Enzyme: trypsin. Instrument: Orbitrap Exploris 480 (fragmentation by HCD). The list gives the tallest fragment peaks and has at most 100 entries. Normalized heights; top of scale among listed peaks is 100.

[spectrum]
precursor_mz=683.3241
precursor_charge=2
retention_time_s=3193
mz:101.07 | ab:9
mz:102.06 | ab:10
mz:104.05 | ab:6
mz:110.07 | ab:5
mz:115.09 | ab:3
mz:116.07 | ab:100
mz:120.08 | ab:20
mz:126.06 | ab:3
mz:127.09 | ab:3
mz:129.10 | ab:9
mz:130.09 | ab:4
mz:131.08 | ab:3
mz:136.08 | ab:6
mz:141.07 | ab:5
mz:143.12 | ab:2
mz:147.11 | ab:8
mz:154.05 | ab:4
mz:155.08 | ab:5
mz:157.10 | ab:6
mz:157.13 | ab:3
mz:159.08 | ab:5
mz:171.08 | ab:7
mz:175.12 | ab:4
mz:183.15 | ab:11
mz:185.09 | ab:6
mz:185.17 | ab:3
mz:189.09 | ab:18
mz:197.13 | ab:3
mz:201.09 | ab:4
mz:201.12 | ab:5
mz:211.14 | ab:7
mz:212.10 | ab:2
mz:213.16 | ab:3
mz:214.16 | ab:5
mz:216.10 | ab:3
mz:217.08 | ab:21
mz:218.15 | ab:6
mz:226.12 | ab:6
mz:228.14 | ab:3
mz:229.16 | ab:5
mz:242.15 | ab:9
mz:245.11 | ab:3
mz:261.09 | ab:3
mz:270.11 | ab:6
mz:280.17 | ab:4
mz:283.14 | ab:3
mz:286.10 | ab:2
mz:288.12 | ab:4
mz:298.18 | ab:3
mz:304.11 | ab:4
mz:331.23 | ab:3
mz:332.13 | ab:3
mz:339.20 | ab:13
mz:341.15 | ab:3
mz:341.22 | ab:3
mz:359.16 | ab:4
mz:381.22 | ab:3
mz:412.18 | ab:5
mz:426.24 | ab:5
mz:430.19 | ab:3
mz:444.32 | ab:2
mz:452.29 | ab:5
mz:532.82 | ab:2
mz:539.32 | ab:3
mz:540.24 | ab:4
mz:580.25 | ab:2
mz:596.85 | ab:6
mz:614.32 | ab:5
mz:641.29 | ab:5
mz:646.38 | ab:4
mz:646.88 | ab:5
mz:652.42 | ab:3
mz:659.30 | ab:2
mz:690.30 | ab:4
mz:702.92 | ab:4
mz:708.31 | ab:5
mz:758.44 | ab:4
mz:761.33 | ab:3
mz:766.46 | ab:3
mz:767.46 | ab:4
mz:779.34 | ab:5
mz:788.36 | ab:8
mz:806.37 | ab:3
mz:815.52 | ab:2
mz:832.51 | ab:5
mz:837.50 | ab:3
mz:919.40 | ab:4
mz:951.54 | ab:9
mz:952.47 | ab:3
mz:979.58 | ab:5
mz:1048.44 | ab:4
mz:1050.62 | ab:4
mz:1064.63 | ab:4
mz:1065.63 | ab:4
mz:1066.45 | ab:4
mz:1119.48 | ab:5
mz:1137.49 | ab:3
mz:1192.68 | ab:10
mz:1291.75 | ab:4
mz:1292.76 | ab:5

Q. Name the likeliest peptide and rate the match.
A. {"GTEAAGATFMEAIP": "99%"}

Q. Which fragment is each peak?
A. 116.07 y1; 229.16 y2; 159.08 b2; 288.12 b3; 359.16 b4; 430.19 b5; 659.30 b8; 806.37 b9; 1066.45 b11; 1137.49 b12; 211.14 y2-H2O; 141.07 b2-H2O; 270.11 b3-H2O; 341.15 b4-H2O; 412.18 b5-H2O; 540.24 b7-H2O; 641.29 b8-H2O; 788.36 b9-H2O; 919.40 b10-H2O; 1048.44 b11-H2O; 1119.48 b12-H2O; 131.08 a2; 332.13 internal MEA; 102.06 E immonium; 104.05 M immonium; 120.08 F immonium

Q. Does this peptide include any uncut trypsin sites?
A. No missed cleavages.